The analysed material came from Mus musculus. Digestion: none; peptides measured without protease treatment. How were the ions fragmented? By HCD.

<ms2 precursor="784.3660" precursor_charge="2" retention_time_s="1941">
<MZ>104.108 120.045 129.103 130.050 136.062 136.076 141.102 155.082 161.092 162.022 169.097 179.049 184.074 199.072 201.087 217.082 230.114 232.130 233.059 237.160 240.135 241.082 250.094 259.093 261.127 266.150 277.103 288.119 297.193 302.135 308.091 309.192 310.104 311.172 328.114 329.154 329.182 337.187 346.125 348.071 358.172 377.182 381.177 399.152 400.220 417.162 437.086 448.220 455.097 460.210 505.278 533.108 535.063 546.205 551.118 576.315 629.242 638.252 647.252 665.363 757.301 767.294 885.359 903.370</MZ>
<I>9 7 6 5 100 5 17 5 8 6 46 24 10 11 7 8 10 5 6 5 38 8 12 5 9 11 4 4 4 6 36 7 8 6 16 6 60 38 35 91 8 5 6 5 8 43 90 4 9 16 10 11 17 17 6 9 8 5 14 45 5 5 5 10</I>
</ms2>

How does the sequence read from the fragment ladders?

Precursor record: m/z 784.3660 | charge 2+ | neutral mass 1566.717 Da.

y ladder (C-terminus first), start = water + proton (19.018):
y2 161.092: +142.074 = a gap consistent with A + A
y3 232.130: +71.038 = A
y4 329.182: +97.052 = P
y5 400.220: +71.038 = A
y ion 665.363: +265.143 = maybe H + K; order not shown
The last y ion falls 902.36 short of MH+, which corresponds to a gap of unknown composition

b series, N-terminal end first, starting from the mass of a proton (1.007):
b1 130.050: +129.043 = a gap consistent with E
b2 217.082: +87.032 = S
b3 346.125: +129.043 = E
b4 417.162: +71.037 = A
b5 546.205: +129.043 = E
b6 647.252: +101.047 = T
b8 903.370: +256.118 = a gap consistent with Q + Q

The steps fix [gap 129.043]SEAET[gap 256.118][gap 265.143]APA[gap 142.074], where a mass stands for residues that they leave open.

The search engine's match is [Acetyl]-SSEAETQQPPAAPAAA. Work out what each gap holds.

[Acetyl]-S weighs 129.043, for the gap of 129.043.
QQ weighs 256.117, for the gap of 256.118.
PPA weighs 265.143, for the gap of 265.143.
AA weighs 142.074, for the gap of 142.074.
Total: 1566.716 Da calculated, 1566.717 Da from the precursor.

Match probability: 99%
Identified fragments:
161.092 → y2+
232.130 → y3+
329.182 → y4+
400.220 → y5+
665.363 → y8+
130.050 → b1+
217.082 → b2+
346.125 → b3+
417.162 → b4+
546.205 → b5+
647.252 → b6+
903.370 → b8+
311.172 → y4-H2O+
199.072 → b2-H2O+
328.114 → b3-H2O+
399.152 → b4-H2O+
629.242 → b6-H2O+
757.301 → b7-H2O+
885.359 → b8-H2O+
240.135 → internal PAA
266.150 → internal PPA
288.119 → internal SEA
302.135 → internal AET
337.187 → internal PPAA
358.172 → internal TQQ
505.278 → internal PPAAPA